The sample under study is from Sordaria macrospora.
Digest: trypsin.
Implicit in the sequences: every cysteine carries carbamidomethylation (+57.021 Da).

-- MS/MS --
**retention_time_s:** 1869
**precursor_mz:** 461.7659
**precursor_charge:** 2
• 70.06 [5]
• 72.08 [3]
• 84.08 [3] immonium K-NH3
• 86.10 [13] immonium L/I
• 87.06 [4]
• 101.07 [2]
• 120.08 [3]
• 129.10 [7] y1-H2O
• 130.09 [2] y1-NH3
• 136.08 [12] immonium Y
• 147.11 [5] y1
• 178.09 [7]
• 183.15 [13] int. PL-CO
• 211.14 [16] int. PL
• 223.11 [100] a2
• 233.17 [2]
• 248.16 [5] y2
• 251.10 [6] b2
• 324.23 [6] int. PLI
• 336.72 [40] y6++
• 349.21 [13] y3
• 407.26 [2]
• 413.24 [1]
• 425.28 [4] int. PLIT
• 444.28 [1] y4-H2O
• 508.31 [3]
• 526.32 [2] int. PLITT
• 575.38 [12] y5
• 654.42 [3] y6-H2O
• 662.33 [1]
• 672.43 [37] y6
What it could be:
- SYPLITTK | 0.99
Error: +0.1 ppm
Matched intensity: 89%
Bonds covered: 5 of 7
Protein: Tr-type G domain-containing protein (SMACR_05788, A0A8S8ZHF0)
Observed mass: 921.517 Da